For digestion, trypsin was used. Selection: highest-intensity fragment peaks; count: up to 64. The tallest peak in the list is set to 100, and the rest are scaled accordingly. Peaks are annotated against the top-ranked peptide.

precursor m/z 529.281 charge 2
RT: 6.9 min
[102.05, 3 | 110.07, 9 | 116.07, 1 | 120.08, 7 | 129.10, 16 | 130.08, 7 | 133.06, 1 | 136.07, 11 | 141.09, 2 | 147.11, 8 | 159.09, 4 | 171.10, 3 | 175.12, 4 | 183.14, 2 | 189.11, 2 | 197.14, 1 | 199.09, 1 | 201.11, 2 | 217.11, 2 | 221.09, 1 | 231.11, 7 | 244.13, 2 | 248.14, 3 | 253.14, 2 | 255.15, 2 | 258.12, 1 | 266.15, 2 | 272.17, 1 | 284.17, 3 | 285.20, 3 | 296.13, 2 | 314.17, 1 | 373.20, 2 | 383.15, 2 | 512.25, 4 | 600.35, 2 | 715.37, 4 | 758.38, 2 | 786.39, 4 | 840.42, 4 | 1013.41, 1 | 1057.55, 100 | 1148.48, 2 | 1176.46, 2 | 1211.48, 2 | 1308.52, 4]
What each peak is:
175.12: y(1) +R
272.17: y(2) +P
600.35: y(5) +SLQ
715.37: y(6) +D
786.39: b(6)
255.15: y(2)-NH3
1057.55: prec
159.09: immonium W
Assignment: WRDSLQPR
Chance of being right: 90%
Modifications: none; Calculated mass: 1056.5465 Da; Explained intensity: 48%; Bond coverage: 4 of 7; Measured neutral mass: 1056.547 Da